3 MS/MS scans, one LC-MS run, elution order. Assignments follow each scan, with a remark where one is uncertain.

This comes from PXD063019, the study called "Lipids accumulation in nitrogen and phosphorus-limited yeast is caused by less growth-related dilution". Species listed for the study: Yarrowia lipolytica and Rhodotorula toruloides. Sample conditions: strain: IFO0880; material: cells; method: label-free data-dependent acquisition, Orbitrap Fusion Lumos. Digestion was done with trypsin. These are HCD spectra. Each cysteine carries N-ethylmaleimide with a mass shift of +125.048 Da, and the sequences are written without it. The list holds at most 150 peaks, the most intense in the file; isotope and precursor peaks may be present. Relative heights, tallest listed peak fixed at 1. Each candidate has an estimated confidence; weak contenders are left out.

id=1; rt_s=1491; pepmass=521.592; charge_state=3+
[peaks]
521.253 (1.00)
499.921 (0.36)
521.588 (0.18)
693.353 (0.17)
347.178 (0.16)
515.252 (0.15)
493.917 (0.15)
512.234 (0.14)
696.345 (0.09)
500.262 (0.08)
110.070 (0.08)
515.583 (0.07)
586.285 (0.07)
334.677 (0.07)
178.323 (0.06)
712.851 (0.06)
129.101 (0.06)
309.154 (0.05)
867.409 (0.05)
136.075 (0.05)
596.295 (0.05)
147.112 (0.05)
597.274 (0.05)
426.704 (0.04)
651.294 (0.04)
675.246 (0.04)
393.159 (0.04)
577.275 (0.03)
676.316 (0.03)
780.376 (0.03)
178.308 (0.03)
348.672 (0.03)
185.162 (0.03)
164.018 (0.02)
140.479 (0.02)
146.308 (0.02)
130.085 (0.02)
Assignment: ALHM(+15.99)AGVSSPSAYQK
Estimated confidence: medium
Other candidates: ALH(+15.99)MAGVSSPSAYQK [very low]
Localization is not certain.
Peak identities, assuming the first: 110.070: imm H, 129.101: y1-H2O, 130.085: y1-NH3, 136.075: imm Y, 147.112: y1, 347.178: y6^2, 348.672: b7^2, 426.704: b9-H2O^2, 521.588: parent^3, 596.295: y5, 597.274: b6, 676.316: y6-NH3, 693.353: y6, 696.345: b7, 780.376: y7, 867.409: y8

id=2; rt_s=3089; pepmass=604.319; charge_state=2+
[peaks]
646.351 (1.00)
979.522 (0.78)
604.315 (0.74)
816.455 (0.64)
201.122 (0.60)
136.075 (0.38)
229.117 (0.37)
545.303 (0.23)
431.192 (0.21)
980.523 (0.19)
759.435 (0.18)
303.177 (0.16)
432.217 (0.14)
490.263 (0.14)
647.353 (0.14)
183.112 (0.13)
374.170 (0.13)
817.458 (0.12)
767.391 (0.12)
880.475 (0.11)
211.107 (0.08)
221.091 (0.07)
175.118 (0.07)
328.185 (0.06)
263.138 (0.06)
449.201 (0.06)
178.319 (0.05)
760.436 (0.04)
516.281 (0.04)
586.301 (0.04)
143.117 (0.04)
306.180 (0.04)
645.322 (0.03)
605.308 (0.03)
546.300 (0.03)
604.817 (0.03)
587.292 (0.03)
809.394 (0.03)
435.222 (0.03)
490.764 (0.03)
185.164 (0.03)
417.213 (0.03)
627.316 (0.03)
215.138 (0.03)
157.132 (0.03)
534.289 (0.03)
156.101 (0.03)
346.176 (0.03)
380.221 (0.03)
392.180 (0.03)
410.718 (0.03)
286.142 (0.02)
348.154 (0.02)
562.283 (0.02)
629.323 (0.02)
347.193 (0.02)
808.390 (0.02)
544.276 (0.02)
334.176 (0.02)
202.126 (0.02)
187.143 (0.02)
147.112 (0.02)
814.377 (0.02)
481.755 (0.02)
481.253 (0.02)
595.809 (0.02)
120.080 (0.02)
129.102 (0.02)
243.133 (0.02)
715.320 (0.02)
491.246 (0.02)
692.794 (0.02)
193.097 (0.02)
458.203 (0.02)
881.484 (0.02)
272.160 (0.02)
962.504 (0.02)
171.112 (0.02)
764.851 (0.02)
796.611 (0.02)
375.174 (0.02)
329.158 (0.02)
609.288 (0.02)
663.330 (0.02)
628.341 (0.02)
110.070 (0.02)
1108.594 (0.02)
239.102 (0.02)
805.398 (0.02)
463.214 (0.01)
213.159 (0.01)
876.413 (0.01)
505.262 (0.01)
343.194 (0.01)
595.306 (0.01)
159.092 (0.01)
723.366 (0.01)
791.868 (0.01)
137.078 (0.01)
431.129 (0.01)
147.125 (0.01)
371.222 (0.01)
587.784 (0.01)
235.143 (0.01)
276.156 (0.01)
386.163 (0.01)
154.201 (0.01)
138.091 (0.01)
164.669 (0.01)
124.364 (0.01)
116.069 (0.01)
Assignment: Q(+0.98)VYGITLEQR
Estimated confidence: high
PTMs: deamidation on Q1
Formula: C53H86N14O18
Bond coverage: 8 of 9
Residues whose order the peaks leave open: Q1-V2
Peak identities: 136.075: imm Y, 137.078: imm Y 13C, 143.117: int. GI-CO, 171.112: int. GI, 175.118: y1, 187.143: int. IT-CO, 193.097: int. YG-CO, 201.122: a2, 202.126: a2 13C, 211.107: b2-H2O, 215.138: int. IT, 221.091: int. YG, 229.117: b2, 235.143: int. VY-CO, 243.133: int. LE, 263.138: int. VY, 272.160: int. GIT, 303.177: y2, 334.176: int. YGI, 374.170: b3-H2O, 375.174: b3-H2O 13C, 380.221: y6^2, 392.180: b3, 431.192: b4-H2O, 432.217: y3, 435.222: int. YGIT, 449.201: b4, 481.253: y8-H2O^2, 481.755: y8-H2O^2 13C, 490.263: y8^2, 490.764: y8^2 13C, 534.289: a5, 544.276: b5-H2O, 545.303: y4, 562.283: b5, 595.306: parent-H2O^2, 595.809: parent-NH3^2, 604.315: parent^2, 604.817: parent^2 13C, 628.341: y5-H2O, 629.323: y5-NH3, 645.322: b6-H2O, 646.351: y5, 647.353: y5 13C, 663.330: b6, 759.435: y6, 760.436: y6 13C, 816.455: y7, 817.458: y7 13C, 979.522: y8, 980.523: y8 13C

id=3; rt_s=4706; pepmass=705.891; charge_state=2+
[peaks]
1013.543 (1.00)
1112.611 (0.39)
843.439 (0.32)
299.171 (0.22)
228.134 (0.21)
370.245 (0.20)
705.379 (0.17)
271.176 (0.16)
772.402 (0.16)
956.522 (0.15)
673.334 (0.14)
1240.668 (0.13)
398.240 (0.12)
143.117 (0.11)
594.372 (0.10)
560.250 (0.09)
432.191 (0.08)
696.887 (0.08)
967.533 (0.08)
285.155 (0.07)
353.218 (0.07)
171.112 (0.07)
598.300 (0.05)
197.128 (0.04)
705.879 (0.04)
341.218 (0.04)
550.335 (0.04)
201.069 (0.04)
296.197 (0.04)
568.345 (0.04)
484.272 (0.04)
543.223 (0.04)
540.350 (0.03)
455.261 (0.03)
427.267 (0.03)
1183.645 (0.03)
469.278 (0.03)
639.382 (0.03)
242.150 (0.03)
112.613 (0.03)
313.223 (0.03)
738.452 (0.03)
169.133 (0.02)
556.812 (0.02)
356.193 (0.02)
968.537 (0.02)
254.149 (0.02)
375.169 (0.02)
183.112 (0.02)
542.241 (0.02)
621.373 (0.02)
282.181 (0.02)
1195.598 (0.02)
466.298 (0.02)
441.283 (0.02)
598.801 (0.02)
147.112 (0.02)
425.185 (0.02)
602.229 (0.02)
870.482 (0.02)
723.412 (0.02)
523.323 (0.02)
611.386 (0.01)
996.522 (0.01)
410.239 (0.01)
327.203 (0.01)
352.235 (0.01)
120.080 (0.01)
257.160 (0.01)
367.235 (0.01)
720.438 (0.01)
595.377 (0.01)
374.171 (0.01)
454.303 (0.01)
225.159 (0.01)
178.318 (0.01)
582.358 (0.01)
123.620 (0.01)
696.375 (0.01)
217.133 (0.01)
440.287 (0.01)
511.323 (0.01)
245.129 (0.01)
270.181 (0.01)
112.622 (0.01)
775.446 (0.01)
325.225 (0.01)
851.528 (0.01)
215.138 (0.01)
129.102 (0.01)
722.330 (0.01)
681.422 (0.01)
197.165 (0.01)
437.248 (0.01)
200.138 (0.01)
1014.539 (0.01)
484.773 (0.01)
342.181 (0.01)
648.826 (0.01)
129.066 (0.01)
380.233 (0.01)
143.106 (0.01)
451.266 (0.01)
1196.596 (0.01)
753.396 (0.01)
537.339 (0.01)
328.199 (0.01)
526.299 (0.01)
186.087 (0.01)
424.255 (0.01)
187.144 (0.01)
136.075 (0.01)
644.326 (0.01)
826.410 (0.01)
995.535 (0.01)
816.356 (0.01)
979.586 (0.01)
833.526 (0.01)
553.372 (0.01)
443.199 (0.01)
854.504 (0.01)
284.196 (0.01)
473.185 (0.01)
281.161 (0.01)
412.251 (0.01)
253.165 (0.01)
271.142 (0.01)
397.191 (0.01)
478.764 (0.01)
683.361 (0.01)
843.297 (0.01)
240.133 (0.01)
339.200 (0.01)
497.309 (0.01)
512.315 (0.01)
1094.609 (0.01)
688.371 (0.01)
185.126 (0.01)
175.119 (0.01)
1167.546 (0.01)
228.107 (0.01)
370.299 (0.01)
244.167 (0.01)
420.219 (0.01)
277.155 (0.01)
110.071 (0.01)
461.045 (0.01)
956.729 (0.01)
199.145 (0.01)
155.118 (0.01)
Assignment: GLGAVGLAVIQGCK
Estimated confidence: high
PTMs: only the fixed ones
Formula: C62H107N17O18S
Bond coverage: 12 of 13
Residues whose order the peaks leave open: G1-L2
Peak identities: 129.066: int. GA, 129.102: y1-H2O, 143.117: a2, 147.112: y1, 171.112: b2, 185.126: int. LA, 186.087: int. QG, 200.138: a3, 228.134: b3, 242.150: int. IQ, 270.181: int. VGL, 271.176: a4, 281.161: b4-H2O, 284.196: int. LAV, 285.155: int. GAVG, 299.171: b4, 341.218: int. VIQ, 370.245: a5, 375.169: y2, 380.233: b5-H2O, 398.240: b5, 427.267: a6, 432.191: y3, 437.248: b6-H2O, 455.261: b6, 478.764: y8^2, 540.350: a7, 542.241: y4-H2O, 543.223: y4-NH3, 550.335: b7-H2O, 556.812: y10^2, 560.250: y4, 568.345: b7, 611.386: a8, 621.373: b8-H2O, 639.382: b8, 673.334: y5, 696.887: parent-H2O^2, 720.438: b9-H2O, 738.452: b9, 772.402: y6, 826.410: y7-NH3, 833.526: b10-H2O, 843.439: y7, 851.528: b10, 956.522: y8, 979.586: b11, 996.522: y9-NH3, 1013.543: y9, 1014.539: y9 13C, 1112.611: y10, 1183.645: y11, 1240.668: y12